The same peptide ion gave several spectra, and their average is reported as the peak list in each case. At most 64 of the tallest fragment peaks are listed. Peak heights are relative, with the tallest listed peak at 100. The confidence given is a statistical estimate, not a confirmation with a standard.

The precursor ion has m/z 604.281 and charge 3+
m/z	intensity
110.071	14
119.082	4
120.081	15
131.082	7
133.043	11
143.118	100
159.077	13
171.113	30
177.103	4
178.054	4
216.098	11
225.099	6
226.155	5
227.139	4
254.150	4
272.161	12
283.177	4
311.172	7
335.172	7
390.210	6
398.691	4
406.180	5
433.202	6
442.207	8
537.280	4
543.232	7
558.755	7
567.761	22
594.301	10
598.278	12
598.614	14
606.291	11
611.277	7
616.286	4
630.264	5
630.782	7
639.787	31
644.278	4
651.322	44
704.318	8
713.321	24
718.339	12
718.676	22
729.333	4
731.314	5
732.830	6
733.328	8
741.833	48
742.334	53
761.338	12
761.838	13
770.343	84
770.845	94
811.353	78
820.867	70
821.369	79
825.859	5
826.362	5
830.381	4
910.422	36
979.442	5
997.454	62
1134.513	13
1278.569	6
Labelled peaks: y4 at 390.210; y5 +F at 537.280; y6 +G at 594.301; y7 +G at 651.322; y8 +C[Carbamidomethyl] at 811.353; y8 2+ at 406.180; y9 +V at 910.422; y10 +S at 997.454; y11 +H at 1134.513; y11 2+ at 567.761; y12 2+ +S at 611.277; y13 +G at 1278.569; y13 2+ at 639.787; y14 2+ +F at 713.321; y15 2+ +G at 741.833; y16 2+ +G at 770.343; y17 2+ +T at 820.867; b2 +GL at 171.113; b3 +T at 272.161; y3-H2O at 216.098; y10-H2O at 979.442; y11-H2O 2+ at 558.755; y13-H2O 2+ at 630.782; y14-H2O 2+ at 704.318; y15-H2O 2+ at 732.830; y16-H2O 2+ at 761.338; b3-H2O at 254.150; b4-H2O at 311.172; b9-H2O 2+ at 398.691; b10-H2O 2+ at 442.207; a2 at 143.118; precursor-H2O 3+ at 598.278; int TG-CO at 131.082; int TG at 159.077; int SH at 225.099; imm H at 110.071; imm F at 120.081; imm C(cam) at 133.043; precursor-H2O 3+ iso1 at 598.614; y15-H2O 2+ iso1 at 733.328; y15 2+ iso1 at 742.334; y16-H2O 2+ iso1 at 761.838; y16 2+ iso1 at 770.845; y17 2+ iso1 at 821.369
Likeliest peptide: GLTGGFGSHSVC[Carbamidomethyl]GGFRAGS
Confidence: 0.99
Modifications: carbamidomethylation on C12
Formula: C76H115N25O25S
Monoisotopic mass: 1809.8217 Da
Order not shown by the fragments: G1-L2, R16-S19

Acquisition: Sample source (organism): Homo sapiens. Peptide fragmentation: HCD.